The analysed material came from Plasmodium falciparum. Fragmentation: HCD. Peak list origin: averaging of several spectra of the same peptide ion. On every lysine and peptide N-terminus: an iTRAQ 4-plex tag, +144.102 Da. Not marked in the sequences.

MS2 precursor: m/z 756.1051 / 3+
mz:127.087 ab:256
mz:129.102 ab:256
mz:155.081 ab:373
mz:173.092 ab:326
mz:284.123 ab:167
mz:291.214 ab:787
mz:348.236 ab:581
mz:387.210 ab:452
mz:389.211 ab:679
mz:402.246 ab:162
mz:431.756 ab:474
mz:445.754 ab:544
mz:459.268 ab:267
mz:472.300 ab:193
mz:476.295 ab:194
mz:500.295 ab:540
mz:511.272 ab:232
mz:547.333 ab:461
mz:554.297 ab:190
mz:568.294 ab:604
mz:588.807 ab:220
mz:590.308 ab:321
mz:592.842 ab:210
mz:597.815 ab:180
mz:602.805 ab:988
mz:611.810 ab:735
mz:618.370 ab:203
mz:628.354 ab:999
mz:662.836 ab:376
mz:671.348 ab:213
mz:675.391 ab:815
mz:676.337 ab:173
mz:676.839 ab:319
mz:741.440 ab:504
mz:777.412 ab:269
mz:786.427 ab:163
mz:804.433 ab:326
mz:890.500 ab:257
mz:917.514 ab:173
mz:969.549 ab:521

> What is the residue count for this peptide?
20 residues in total.

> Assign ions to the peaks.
[(291.214, "y1+ +K"), (348.236, "y2+ +G"), (476.295, "y3+ +Q"), (547.333, "y4+ +A"), (618.370, "y5+ +A"), (675.391, "y6+ +G"), (804.433, "y7+ +E"), (917.514, "y8+ +I"), (592.842, "y11++ +PGI"), (387.210, "b3+ +GAN"), (500.295, "b4+ +I"), (628.354, "b5+ +Q"), (741.440, "b6+ +L"), (969.549, "b8+ +LD"), (786.427, "y7-H2O+"), (472.300, "a4+"), (127.087, "internal PG-CO"), (155.081, "internal PG")]

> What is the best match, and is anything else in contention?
{"GANIQLLDLPGIIEGAAQGK": "99%"}

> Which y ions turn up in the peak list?
y1, y2, y3, y4, y5, y6, y7, y8 and y11.

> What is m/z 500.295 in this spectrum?
m/z 500.295: b4+, the first 4 residues (GANI), charge 1+.